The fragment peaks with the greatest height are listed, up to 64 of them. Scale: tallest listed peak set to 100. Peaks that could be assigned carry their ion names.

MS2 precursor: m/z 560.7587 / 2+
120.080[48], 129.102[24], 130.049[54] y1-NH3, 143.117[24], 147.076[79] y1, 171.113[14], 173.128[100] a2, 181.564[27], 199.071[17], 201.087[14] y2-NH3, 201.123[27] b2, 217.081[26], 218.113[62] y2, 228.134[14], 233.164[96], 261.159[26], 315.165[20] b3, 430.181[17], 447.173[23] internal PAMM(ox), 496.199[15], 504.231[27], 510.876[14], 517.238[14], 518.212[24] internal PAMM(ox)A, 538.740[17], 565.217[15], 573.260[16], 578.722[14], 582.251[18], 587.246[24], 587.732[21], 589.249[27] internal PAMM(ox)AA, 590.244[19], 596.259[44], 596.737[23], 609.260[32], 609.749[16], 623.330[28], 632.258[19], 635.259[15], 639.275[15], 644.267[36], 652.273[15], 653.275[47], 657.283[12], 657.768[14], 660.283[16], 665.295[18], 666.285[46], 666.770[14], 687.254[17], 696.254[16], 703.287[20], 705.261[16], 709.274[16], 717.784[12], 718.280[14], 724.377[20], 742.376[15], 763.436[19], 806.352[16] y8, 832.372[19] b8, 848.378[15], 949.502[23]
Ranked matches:
- SINPAMM(ox)AAAQ (45%)
- SINPAM(ox)MAAAQ (45%)
- SINP(ox)AMMAAAQ (5%)
Protein match: TAR DNA-binding protein 43 (TARDBP, Q13148) | Organism: Homo sapiens

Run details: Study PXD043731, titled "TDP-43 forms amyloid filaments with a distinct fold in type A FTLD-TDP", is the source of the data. Sample from Homo sapiens. Peptides were generated by digestion with chymotrypsin. These are HCD spectra acquired on Orbitrap Eclipse.